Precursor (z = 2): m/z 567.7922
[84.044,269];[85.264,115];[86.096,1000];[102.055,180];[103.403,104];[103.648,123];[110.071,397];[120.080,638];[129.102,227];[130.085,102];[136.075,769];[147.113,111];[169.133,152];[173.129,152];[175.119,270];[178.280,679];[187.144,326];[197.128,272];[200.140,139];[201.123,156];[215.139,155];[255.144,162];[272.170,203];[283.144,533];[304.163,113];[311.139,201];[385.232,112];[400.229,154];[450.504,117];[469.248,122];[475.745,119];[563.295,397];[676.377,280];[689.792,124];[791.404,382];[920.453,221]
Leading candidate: LTEDIYQPR
Reliability: near certain
PTMs: none | Molecular formula: C50H79N13O17 | Monoisotopic mass: 1133.5717 Da | Protein's organism: Bos taurus | Order not shown by the fragments: L1-T2
Fragment annotation: y(1) (175.119) | y(2) (272.170) | y(3) (400.229) | y(4) (563.295) | y(5) (676.377) | y(6) (791.404) | y(7) (920.453) | b(2) (215.139) | y(2)-NH3 (255.144) | b(2)-H2O (197.128) | a(2) (187.144) | immonium E-H2O (84.044) | immonium L/I (86.096) | immonium E (102.055) | immonium Y (136.075)

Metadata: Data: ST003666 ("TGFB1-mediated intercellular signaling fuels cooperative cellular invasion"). Sample origin: Homo sapiens. Sample details: material: conditioned medium; strain: leader subpopulation. The protease used was trypsin. Acquired on Thermo Orbitrap Fusion Lumos Tribrid with HCD.